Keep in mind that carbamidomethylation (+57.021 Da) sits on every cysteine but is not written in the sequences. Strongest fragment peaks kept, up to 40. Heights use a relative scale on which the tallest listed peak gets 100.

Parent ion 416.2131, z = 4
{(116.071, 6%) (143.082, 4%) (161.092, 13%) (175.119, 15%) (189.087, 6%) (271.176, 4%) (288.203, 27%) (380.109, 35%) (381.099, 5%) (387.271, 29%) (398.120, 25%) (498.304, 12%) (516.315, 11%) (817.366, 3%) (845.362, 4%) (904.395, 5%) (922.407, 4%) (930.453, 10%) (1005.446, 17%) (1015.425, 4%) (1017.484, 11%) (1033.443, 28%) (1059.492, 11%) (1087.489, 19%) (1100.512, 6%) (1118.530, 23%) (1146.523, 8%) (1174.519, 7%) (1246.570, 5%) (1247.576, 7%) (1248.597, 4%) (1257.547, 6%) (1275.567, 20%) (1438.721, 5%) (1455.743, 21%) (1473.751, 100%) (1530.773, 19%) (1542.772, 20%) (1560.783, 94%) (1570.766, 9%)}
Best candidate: no peptide assigned

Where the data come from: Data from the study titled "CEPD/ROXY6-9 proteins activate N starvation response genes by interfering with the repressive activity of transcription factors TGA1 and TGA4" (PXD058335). The origin of the sample is Arabidopsis thaliana. Proteins were cut into peptides with trypsin. Acquired on Q Exactive HF. Fragments with a clear isotope pattern were recalculated as singly charged ions.